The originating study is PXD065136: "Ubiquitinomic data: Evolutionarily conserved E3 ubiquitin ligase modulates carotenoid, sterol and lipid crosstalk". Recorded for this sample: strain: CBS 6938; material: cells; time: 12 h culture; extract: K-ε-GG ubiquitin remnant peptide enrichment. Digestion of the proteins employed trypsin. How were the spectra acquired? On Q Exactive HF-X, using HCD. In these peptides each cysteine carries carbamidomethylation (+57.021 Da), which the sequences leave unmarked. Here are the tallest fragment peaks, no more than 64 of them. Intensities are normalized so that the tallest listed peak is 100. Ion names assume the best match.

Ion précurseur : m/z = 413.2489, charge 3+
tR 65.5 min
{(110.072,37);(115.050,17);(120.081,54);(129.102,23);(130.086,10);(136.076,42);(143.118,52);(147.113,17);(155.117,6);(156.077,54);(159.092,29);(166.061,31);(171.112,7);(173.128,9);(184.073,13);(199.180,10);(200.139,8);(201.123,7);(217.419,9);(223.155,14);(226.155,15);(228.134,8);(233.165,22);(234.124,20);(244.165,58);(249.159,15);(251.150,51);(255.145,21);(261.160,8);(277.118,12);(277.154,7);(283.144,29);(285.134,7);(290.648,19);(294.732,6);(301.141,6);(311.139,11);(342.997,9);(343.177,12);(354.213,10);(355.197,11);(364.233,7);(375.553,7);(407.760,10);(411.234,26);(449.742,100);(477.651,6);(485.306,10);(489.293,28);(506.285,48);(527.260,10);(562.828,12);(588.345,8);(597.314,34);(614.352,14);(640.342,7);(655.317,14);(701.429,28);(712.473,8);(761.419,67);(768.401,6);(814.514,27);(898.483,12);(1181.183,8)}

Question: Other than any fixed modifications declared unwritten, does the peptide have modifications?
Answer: None to report.

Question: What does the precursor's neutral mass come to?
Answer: Evaluating 3 × (m/z − 1.00728) gives 1236.725 Da.

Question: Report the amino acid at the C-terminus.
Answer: K (lysine).

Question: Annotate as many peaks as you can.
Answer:
147.11: y1
588.35: y5
701.43: y6
814.51: y7
407.76: y7²⁺
489.29: y8²⁺
562.83: y9²⁺
375.55: y9³⁺
261.16: b2
129.10: y1-H2O
130.09: y1-NH3
233.17: a2
120.08: Imm-F
136.08: Imm-Y

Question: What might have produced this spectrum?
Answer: IFYLIRPTSK
Certainty: high, 99%